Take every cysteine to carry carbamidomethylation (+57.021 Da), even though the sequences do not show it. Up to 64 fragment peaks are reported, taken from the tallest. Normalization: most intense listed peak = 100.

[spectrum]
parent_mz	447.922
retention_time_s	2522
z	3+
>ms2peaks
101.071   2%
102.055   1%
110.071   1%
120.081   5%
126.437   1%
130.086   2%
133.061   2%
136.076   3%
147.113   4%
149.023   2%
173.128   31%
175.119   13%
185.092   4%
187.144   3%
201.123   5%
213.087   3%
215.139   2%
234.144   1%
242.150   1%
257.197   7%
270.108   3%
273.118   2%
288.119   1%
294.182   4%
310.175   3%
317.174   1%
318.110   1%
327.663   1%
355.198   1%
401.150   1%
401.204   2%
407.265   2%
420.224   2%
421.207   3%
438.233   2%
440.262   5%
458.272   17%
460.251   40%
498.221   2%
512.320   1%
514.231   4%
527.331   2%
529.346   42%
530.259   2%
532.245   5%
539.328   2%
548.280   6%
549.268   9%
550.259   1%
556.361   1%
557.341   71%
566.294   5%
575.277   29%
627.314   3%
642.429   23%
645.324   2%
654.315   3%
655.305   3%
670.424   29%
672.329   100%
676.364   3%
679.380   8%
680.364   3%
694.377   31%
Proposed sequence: RLTSVLPDGLDR [0.99]
Modified residues: none; Intensity explained: 69%; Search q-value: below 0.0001; From protein: 2,2-dialkylglycine decarboxylase (SMACR_07315, A0A8S8ZDS0); Location: 159-170; Species: Sordaria macrospora; Precursor neutral mass: 1340.744 Da
Fragment annotation:
y1	175.119
internal PD-28	185.092
internal LT-28	187.144
internal PD	213.087
internal LT	215.139
internal PDG	270.108
y2-17	273.118
y6-18^2	327.663
b4-18	440.262
b4	458.272
y4	460.251
internal PDGLD	498.221
a5	529.346
b5-18	539.328
b5	557.341
y5	575.277
a6	642.429
y6-18	654.315
y6-17	655.305
b6	670.424
y6	672.329

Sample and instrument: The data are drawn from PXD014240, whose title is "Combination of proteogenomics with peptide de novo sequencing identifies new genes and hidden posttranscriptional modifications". Biological source: Sordaria macrospora. Sample conditions: strain: R19027 (wild type); genotype: wild type; genome: PRJNA391581; material: mycelium; time: 7 days; medium: BMM liquid medium; method: trypsin digestion, pH 8. Proteolysis: trypsin.